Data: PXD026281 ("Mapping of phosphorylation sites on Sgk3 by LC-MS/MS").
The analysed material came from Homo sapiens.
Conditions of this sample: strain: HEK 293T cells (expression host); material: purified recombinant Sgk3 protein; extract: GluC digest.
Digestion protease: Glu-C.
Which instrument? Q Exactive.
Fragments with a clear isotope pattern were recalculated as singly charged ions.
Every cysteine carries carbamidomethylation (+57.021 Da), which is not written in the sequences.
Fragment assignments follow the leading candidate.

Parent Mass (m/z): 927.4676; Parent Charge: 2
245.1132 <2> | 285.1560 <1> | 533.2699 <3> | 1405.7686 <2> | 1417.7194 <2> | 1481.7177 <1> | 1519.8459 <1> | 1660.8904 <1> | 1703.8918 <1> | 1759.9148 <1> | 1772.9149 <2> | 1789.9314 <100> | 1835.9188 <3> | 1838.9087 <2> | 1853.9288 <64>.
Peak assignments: 245.11 is y2+ | 285.16 is b4+ | 1405.77 is b14+ | 1481.72 is y13-NH3+ | 1853.93 is prec+
Candidate sequences:
* AAAAAPQRSQSPLRGM[Oxidation]PE (60%)